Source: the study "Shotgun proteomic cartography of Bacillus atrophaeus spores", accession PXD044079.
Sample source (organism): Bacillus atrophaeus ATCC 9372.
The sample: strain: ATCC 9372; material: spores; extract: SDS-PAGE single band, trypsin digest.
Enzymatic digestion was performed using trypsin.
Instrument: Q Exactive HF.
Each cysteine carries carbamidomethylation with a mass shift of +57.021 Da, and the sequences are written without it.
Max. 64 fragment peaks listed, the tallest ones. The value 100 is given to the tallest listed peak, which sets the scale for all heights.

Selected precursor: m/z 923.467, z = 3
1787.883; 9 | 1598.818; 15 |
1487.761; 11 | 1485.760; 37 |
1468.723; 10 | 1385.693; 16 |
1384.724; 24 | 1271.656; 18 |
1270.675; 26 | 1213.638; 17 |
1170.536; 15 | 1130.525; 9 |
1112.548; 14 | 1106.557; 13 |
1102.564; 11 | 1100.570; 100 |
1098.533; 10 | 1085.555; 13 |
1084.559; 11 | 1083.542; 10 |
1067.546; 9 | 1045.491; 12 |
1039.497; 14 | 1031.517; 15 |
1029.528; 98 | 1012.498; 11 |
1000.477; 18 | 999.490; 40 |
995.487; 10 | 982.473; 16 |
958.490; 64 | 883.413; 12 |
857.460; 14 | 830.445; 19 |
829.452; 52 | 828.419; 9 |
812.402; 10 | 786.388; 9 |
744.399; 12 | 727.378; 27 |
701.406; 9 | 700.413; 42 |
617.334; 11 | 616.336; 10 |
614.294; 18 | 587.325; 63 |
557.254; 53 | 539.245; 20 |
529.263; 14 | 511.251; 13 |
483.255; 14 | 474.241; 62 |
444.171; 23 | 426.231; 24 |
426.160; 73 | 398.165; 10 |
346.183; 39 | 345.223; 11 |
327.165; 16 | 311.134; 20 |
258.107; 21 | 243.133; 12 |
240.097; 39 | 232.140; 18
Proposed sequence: EQADIPTGAVGMITNGLAAEEILQNGR
Posterior probability: 99%
Monoisotopic mass: 2767.3811 Da | Intensity explained: 72% | Bonds covered: 20 of 26 | Precursor neutral mass: 2767.379 Da | Residues whose order the peaks leave open: E1-Q2, A3-D4, P6-A9, G26-R27
Ions assigned:
1787.883; 9 [unknown] | 1598.818; 15 [unknown] |
1487.761; 11 [unknown] | 1485.760; 37 [y14] |
1468.723; 10 [y14-NH3] | 1385.693; 16 [unknown] |
1384.724; 24 [y13] | 1271.656; 18 [unknown] |
1270.675; 26 [y12] | 1213.638; 17 [y11] |
1170.536; 15 [b12] | 1130.525; 9 [unknown] |
1112.548; 14 [unknown] | 1106.557; 13 [y22 2+] |
1102.564; 11 [unknown] | 1100.570; 100 [y10] |
1098.533; 10 [unknown] | 1085.555; 13 [unknown] |
1084.559; 11 [unknown] | 1083.542; 10 [y10-NH3] |
1067.546; 9 [unknown] | 1045.491; 12 [unknown] |
1039.497; 14 [b11] | 1031.517; 15 [unknown] |
1029.528; 98 [y9] | 1012.498; 11 [y9-NH3] |
1000.477; 18 [unknown] | 999.490; 40 [unknown] |
995.487; 10 [unknown] | 982.473; 16 [b10] |
958.490; 64 [y8] | 883.413; 12 [b9] |
857.460; 14 [unknown] | 830.445; 19 [unknown] |
829.452; 52 [y7] | 828.419; 9 [unknown] |
812.402; 10 [unknown] | 786.388; 9 [unknown] |
744.399; 12 [unknown] | 727.378; 27 [unknown] |
701.406; 9 [unknown] | 700.413; 42 [y6] |
617.334; 11 [unknown] | 616.336; 10 [unknown] |
614.294; 18 [unknown] | 587.325; 63 [y5] |
557.254; 53 [b5] | 539.245; 20 [b5-H2O] |
529.263; 14 [a5] | 511.251; 13 [unknown] |
483.255; 14 [internal PTGAVG] | 474.241; 62 [y4] |
444.171; 23 [b4] | 426.231; 24 [internal PTGAV] |
426.160; 73 [b4-H2O] | 398.165; 10 [unknown] |
346.183; 39 [y3] | 345.223; 11 [unknown] |
327.165; 16 [internal PTGA] | 311.134; 20 [b3-H2O] |
258.107; 21 [b2] | 243.133; 12 [internal EI] |
240.097; 39 [b2-H2O] | 232.140; 18 [y2]